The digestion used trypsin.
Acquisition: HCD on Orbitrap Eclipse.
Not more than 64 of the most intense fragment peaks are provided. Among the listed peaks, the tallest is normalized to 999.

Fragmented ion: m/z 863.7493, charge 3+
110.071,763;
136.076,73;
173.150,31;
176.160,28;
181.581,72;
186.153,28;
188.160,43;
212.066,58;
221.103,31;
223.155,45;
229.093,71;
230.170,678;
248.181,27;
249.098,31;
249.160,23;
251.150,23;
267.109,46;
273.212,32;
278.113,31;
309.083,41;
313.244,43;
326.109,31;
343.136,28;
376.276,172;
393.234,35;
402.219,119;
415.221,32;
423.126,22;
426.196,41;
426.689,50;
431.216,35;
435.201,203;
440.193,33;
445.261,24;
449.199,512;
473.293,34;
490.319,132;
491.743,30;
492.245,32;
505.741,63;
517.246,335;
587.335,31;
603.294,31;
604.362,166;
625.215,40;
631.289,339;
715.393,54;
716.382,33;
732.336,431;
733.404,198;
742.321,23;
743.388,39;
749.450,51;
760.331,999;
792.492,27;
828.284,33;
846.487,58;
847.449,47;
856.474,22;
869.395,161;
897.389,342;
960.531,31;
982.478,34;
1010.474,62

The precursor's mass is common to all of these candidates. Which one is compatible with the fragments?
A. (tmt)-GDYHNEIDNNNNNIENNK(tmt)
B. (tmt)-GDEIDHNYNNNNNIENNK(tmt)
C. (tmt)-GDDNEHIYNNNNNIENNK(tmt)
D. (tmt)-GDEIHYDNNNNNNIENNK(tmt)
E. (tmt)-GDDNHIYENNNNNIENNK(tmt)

Which one? C, (tmt)-GDDNEHIYNNNNNIENNK(tmt). Matches (b and y ions) = 7 for A, 9 for B, 14 for C, 7 for D and 9 for E.

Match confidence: 99%
Annotation:
110.07 immonium H
136.08 immonium Y
223.16 int. HI-CO
229.09 int. NN
230.17 intact tag
249.10 int. EH-H2O
251.15 int. HI
267.11 int. EH
278.11 int. YN
343.14 int. NNN
376.28 y1
402.22 b2
440.19 b6-H2O²⁺
449.20 b6²⁺
473.29 y2-NH3
490.32 y2
505.74 b7²⁺
517.25 b3
587.34 y3-NH3
603.29 a4
604.36 y3
631.29 b4
715.39 y4-H2O
716.38 y4-NH3
732.34 a5
733.40 y4
742.32 b5-H2O
760.33 b5
846.49 y5
869.40 a6
897.39 b6
960.53 y6
982.48 a7
1010.47 b7